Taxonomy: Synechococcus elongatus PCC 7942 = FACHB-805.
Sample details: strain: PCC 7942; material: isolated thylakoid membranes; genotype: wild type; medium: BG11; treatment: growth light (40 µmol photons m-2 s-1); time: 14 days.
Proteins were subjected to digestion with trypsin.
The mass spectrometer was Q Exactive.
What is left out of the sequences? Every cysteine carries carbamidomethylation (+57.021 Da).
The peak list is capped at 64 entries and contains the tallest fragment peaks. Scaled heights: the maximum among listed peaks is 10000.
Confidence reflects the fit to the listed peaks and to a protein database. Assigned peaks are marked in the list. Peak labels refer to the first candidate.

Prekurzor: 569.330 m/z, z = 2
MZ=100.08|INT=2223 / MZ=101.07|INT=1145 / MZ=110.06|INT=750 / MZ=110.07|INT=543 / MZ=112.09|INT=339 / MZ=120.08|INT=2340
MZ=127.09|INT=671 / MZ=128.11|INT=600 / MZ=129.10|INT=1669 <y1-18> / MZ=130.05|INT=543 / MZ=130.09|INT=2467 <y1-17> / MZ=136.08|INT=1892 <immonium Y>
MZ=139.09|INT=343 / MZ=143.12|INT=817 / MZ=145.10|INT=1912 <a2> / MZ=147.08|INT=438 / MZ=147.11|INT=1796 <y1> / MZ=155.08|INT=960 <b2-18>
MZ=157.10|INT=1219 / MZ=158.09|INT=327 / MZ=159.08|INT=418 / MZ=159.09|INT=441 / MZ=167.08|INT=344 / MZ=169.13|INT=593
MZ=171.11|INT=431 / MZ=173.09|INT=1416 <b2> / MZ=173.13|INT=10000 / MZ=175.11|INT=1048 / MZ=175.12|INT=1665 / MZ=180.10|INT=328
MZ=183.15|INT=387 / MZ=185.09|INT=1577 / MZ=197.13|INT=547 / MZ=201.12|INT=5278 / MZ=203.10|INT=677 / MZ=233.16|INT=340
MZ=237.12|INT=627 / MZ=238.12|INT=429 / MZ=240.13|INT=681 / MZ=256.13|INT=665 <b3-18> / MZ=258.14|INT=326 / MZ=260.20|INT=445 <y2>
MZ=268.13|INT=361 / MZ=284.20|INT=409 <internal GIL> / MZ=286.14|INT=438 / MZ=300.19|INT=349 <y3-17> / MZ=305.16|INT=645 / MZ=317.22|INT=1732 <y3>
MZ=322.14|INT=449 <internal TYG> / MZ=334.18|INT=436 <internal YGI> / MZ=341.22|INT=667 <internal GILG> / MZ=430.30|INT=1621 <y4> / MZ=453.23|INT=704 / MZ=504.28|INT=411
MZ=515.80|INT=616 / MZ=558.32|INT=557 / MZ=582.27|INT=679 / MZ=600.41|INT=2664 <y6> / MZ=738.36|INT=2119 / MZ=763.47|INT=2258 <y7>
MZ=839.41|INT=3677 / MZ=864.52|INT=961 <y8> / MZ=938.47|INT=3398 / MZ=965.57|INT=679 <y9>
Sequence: ATTTYGILGIK 0.99
Modifications: none | Elemental formula: C52H88N12O16 | Matched intensity: 33% | Bond coverage: 8 of 10 | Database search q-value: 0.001 | Taxon: Synechococcus elongatus | Cleavage: one end was not made by the enzyme | Order taken from the database: A1-T2, G6-I7